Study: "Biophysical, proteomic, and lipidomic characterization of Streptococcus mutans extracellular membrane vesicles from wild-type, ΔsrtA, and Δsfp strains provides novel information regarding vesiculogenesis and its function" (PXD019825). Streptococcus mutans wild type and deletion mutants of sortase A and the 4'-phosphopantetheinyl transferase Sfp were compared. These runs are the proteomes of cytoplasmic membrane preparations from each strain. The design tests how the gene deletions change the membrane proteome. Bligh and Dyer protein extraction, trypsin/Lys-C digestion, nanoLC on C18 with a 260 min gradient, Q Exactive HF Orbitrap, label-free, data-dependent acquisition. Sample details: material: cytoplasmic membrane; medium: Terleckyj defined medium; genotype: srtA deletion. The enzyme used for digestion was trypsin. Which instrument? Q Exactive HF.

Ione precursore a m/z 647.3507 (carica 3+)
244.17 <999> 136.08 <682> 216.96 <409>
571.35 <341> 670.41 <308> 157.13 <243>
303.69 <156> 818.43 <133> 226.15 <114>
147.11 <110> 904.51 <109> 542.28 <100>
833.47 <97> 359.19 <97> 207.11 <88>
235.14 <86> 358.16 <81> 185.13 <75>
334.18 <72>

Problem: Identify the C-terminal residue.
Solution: The residue is lysine (K).

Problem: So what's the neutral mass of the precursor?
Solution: 1939.030 Da, from (m/z − 1.00728) × 3.

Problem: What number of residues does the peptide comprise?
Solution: Residues: 17.

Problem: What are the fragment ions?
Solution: Y immonium 136.08, y(1) 147.11, a(2) 157.13, b(2) 185.13, y(2)-H2O 226.15, y(2) 244.17, internal-AYV 334.18, internal-EEV 358.16, y(3) 359.19, b(5) 542.28, y(5) 571.35, y(6) 670.41, b(7) 818.43, y(7) 833.47, y(8) 904.51

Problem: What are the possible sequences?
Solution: ALEEVIYFAAYVVIDPK, 0.99

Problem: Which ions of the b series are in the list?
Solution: b2, b5 and b7.

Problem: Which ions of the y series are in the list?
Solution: y1, y2, y3, y5, y6, y7 and y8.